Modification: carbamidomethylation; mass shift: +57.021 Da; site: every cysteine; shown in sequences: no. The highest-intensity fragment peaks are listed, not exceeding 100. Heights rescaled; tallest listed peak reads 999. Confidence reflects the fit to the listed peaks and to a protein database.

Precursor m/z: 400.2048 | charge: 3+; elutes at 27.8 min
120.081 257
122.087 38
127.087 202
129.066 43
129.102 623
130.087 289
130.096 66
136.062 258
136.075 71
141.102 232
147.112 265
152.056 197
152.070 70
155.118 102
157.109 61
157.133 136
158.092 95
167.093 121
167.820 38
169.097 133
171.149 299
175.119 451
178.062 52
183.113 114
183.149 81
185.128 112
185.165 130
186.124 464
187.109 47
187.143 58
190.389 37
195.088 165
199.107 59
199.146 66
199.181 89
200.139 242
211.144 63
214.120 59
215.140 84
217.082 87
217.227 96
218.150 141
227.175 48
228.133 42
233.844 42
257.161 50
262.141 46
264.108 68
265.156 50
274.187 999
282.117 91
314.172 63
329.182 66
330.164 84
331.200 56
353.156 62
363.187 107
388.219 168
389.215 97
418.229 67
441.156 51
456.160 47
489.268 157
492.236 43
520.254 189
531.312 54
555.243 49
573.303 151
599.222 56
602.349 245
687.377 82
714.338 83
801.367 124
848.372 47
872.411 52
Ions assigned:
ion	m/z
y1	175.12
y2	274.19
y3	389.22
y4	520.25
y6	714.34
y7	801.37
y8	872.41
b2	214.12
y1-H2O	157.11
y1-NH3	158.09
y2-NH3	257.16
a2	186.12
int. IASG	329.18
int. ASGH	353.16
int. GHMD	441.16
Rank 1: NVIASGHMDVR
Assignment confidence: firm, 99%
Mods: none
Theoretical neutral mass: 1197.5924 Da
Precursor error: +0.1 ppm
Intensity explained: 29%
Bonds covered: 8 of 10
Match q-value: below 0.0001

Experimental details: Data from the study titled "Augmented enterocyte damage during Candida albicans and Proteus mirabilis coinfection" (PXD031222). The study covers Candida albicans and Proteus mirabilis HI4320. Sample details: strain: HI4320; medium: KBM cell culture medium; treatment: none (unconditioned medium); time: 5 h. The protease here was trypsin. Acquisition was done on Q Exactive HF.